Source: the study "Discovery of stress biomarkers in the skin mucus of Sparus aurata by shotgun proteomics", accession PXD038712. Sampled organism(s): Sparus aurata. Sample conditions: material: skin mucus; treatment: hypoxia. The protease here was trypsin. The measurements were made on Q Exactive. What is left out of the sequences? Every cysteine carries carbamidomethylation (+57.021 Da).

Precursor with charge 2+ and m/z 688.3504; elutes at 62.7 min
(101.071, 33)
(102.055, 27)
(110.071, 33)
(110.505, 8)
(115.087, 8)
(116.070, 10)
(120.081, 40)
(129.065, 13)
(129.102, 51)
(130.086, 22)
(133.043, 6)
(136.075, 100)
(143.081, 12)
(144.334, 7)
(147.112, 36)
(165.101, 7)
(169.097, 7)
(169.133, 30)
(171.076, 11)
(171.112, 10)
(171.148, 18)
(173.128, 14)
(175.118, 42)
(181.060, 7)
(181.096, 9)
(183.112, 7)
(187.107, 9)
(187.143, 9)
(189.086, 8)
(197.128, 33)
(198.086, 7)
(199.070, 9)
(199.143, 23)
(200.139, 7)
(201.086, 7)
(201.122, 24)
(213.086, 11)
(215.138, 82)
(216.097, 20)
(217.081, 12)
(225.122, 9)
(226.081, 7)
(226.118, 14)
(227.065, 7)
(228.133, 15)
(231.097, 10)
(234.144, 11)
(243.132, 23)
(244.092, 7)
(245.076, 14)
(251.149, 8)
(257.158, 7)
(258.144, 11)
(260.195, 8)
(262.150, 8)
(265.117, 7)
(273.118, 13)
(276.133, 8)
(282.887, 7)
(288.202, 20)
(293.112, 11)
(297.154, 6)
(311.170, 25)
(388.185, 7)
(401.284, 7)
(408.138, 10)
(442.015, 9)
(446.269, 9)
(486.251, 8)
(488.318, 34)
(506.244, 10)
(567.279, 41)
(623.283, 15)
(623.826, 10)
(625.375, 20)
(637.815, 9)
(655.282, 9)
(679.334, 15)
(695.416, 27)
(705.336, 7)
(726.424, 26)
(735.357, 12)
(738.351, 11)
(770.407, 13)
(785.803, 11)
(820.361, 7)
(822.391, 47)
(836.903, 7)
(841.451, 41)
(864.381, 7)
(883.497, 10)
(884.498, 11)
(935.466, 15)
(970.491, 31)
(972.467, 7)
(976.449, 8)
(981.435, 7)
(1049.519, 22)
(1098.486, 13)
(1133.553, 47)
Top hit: EIYEDTHSLLR
Probability correct: 0.90
PTMs: none; Theoretical neutral mass: 1374.6779 Da; Matched intensity: 37%; From protein: Complement component C9 (c9, A0A671XHX8); Position in protein: 217-227; Order taken from the database: none
Ions assigned:
136.075,immonium Y
215.138,a2
1133.553,y9
175.118,y1
841.451,y7
567.279,y9^2
488.318,y4
110.071,immonium H
970.491,y8
102.055,a1
726.424,y6
243.132,b2
625.375,y5
288.202,y2
679.334,prec-18^2
408.138,internal YED
623.826,y10^2
225.122,b2-18
388.185,b3-18
401.284,y3
Likely interfering peptide: GAPVNISSSDLTGR, charge 2, m/z 687.36; its peaks: b2 129.065, b3 226.118, y4 446.269, y7 735.357, y8 822.391, y10 1049.519